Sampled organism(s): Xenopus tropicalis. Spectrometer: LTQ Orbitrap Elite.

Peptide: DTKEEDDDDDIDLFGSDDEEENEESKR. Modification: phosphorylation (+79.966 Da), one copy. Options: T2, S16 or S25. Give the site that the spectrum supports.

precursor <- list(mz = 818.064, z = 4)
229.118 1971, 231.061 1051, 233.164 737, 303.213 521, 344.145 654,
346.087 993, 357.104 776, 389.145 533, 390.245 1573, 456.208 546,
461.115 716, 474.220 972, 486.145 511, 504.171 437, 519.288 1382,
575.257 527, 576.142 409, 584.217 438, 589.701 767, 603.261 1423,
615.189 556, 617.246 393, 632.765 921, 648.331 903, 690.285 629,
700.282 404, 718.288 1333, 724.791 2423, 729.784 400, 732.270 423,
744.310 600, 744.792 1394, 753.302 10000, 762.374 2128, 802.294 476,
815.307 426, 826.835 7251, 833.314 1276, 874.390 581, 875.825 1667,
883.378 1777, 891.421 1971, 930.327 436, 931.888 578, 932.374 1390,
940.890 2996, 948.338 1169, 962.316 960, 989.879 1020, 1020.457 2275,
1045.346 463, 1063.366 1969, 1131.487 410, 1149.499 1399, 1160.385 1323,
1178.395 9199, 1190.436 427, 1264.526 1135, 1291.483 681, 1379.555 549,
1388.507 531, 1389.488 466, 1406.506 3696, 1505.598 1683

Site: S16. Peptide: DTKEEDDDDDIDLFGS[Phospho]DDEEENEESKR. The observation of y6 at 762.374, y7 at 891.421 and y8 at 1020.457 is consistent with S16 and inconsistent with S25. S16 fits b9 at 1063.366, b10 at 1178.395 and b12 at 1406.506; the alternative, T2, fails to.

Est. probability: 0.99
Annotated peaks: DI internal (229.12), DD internal (231.06), y2 (303.21), DDI internal (344.15), DDD internal (346.09), y3 (390.25), b4-H2O (456.21), DDDD internal (461.12), b4 (474.22), y4 (519.29), y9^2 (575.26), y14^3 (584.22), b10^2 (589.70), b5 (603.26), y10^2 (632.77), y5 (648.33), y11^2 (690.29), b6-H2O (700.28), b6 (718.29), y12-H3PO4^2 (724.79), y13-H3PO4^2 (753.30), y6 (762.37), y13^2 (802.29), b7-H2O (815.31), y14-H3PO4^2 (826.84), b7 (833.31), y7-NH3 (874.39), y14^2 (875.83), y15-H3PO4^2 (883.38), y7 (891.42), b8-H2O (930.33), y15^2 (932.37), y16-H3PO4^2 (940.89), b8 (948.34), y16^2 (989.88), y8 (1020.46), b9 (1063.37), y9-H2O (1131.49), y9 (1149.50), b10-H2O (1160.39), b10 (1178.40), y10 (1264.53), b11 (1291.48), y11 (1379.56), b12-H2O (1388.51), b12-NH3 (1389.49), b12 (1406.51), y13-H3PO4 (1505.60)